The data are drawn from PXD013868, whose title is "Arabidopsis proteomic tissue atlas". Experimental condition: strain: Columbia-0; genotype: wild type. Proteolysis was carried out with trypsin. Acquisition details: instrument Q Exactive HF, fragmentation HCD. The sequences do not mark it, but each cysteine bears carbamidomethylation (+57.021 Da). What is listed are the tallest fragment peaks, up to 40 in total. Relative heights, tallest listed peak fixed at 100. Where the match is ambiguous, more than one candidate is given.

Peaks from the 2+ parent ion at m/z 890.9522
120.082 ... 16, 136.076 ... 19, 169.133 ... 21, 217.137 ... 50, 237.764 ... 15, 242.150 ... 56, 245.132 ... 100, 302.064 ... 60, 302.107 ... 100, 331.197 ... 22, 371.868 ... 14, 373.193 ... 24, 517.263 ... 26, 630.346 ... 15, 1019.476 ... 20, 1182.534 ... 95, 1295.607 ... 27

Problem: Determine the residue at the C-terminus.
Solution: Lysine (K)

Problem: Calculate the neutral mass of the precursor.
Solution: It comes to 1779.890 Da, via (m/z − 1.00728) × 2.

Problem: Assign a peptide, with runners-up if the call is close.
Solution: LMLQLYEEMIGESPK - fairly confident, 90%

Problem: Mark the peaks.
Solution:
331.197 → y3+
517.263 → y5+
630.346 → y6+
1019.476 → y9+
1182.534 → y10+
1295.607 → y11+
245.132 → b2+
217.137 → a2+
242.150 → internal LQ
373.193 → internal MLQ
136.076 → imm. Y

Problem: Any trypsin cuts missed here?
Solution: Missed cleavages: none.

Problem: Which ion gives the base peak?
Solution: The signal at m/z 245.132 corresponds to b2+, namely the first 2 residues (LM), charge 1+.

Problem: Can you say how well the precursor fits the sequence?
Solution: The computed m/z is 890.9466; the error is therefore +6.3 ppm.

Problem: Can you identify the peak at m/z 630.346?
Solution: m/z 630.346 is due to y6+, that is, the last 6 residues (IGESPK), charge 1+.